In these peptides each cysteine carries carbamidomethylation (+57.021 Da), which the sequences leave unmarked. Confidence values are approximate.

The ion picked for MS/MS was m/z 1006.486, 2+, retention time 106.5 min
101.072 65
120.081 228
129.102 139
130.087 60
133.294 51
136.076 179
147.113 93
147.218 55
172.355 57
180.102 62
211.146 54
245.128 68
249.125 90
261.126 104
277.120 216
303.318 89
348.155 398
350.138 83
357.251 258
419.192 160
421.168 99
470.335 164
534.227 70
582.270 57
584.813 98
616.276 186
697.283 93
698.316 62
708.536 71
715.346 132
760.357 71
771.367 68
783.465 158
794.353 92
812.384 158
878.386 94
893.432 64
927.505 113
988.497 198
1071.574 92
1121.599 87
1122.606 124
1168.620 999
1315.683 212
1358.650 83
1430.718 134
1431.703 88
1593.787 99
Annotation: 1168.620 y12, 348.155 b3, 357.251 y3, 120.081 imm. F, 277.120 b2, 1315.683 y13, 136.076 imm. Y, 470.335 y4, 419.192 b4, 783.465 y7, 129.102 y1-H2O, 1430.718 y14, 927.505 y9, 1593.787 y15, 584.813 y12++, 147.113 y1, 697.283 b6, 1071.574 y11, 249.125 a2, 350.138 internal AYD, 245.128 internal FP, 130.087 y1-NH3, 211.146 internal LP
Best candidate: FEAAYDFPGSGSPSELPLK
Reliability: 99%
Alternatives: none
Formula: C93H134N20O30 | Explained intensity: 65% | Cleavages seen: 12 of 18 | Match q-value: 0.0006

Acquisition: Enzyme used for proteolysis: trypsin. Fragmentation used: HCD.